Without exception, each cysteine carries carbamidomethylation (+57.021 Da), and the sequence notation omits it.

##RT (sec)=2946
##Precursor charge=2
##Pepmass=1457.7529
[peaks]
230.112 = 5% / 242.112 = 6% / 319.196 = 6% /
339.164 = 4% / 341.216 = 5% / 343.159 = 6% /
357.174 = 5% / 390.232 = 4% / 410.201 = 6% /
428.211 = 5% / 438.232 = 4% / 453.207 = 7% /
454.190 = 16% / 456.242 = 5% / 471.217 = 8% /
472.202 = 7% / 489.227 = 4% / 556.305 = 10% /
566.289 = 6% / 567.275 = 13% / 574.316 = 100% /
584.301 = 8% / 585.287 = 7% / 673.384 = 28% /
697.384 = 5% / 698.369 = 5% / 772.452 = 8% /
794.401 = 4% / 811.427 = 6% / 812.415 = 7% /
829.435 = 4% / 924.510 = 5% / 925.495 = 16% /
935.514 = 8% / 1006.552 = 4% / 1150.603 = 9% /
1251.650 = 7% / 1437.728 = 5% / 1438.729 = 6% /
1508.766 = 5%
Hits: {"QTSATILNIVTTYAWTGSAYVVPSATAK": 0.99}
Theoretical neutral mass: 2913.5124 Da | Explained intensity: 79% | Bonds covered: 14 of 27 | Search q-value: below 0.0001 | From protein: Short-chain dehydrogenase/reductase SDR (Fjoh_0010, A5FP17) | Taxon: Flavobacterium johnsoniae | Stretches of unproven order: Q1-T2, S3-T5, I6-N8, I9-Y13, G17-S18, P23-S24, T26-K28
Assignments: b2 at 230.112, y3 at 319.196, int. ILN at 341.216, int. PSAT at 357.174, y4 at 390.232, int. PSATA at 428.211, b5-H2O at 471.217, b5-NH3 at 472.202, b5 at 489.227, y6-H2O at 556.305, y6 at 574.316, b6-H2O at 584.301, b6-NH3 at 585.287, y7 at 673.384, b7-H2O at 697.384, b7-NH3 at 698.369, y8 at 772.452, b8-H2O at 811.427, b8-NH3 at 812.415, b8 at 829.435, b9-H2O at 924.510, b9-NH3 at 925.495, y9 at 935.514, y10 at 1006.552, y12 at 1150.603, y13 at 1251.650, y14 at 1437.728, y14 isotope at 1438.729, y15 at 1508.766

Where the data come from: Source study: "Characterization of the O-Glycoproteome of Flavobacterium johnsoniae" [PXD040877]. The sample was obtained from Flavobacterium johnsoniae UW101. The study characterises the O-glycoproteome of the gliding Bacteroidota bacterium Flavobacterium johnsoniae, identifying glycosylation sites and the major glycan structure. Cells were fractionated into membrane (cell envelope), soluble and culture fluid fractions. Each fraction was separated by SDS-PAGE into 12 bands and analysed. The sample: strain: UW101; material: soluble fraction; extract: SDS-PAGE gel bands, trypsin digest. Peptides were generated by digestion with trypsin. Data were collected on Orbitrap Fusion Lumos.